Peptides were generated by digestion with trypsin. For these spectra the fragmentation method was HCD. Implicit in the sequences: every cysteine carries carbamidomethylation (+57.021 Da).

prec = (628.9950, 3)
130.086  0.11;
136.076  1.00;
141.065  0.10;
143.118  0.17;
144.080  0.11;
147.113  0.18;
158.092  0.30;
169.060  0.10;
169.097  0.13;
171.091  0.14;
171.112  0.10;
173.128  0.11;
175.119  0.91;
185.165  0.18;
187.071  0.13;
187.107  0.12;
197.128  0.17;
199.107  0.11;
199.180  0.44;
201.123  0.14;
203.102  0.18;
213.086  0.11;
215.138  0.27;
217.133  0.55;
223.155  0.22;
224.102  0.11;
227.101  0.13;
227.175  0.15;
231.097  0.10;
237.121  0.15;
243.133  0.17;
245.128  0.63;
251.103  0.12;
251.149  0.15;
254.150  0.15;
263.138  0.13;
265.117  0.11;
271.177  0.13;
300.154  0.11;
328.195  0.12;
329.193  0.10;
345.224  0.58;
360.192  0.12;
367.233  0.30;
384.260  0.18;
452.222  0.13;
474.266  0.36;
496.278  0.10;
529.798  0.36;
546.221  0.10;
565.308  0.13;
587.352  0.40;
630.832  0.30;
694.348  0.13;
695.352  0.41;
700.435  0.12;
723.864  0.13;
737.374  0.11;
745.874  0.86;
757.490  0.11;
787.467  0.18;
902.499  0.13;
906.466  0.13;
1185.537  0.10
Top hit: [Gln->pyro-Glu]-QGLITESDRDSIIEGLR 99%
PTMs: cyclisation to pyroglutamate on the N-terminus | Chemical formula: C79H133N23O30 | Calculated mass: 1883.9589 Da | Error: +2.3 ppm | Precursor neutral mass: 1883.963 Da | Order taken from the database: Q1-G2, S7-D8, G15-L16
Ion assignments:
m/z 141.065: a2
m/z 143.118: internal GL-CO
m/z 158.092: y1-NH3
m/z 169.060: b2
m/z 171.112: internal GL
m/z 173.128: internal SI-CO
m/z 175.119: y1
m/z 187.071: internal EG
m/z 197.128: internal IT-H2O
m/z 199.180: internal LI-CO
m/z 201.123: internal SI
m/z 203.102: internal TE-CO
m/z 213.086: internal TE-H2O
m/z 215.138: internal IT
m/z 227.175: internal LI
m/z 231.097: internal TE
m/z 243.133: internal IE
m/z 254.150: a3
m/z 265.117: b3-NH3
m/z 271.177: y2-NH3
m/z 300.154: internal IEG
m/z 328.195: y3-NH3
m/z 345.224: y3
m/z 474.266: y4
m/z 496.278: b5
m/z 529.798: y9(2+)
m/z 587.352: y5
m/z 630.832: y11(2+)
m/z 695.352: y12(2+)
m/z 700.435: y6
m/z 745.874: y13(2+)
m/z 787.467: y7
m/z 902.499: y8
m/z 1185.537: b11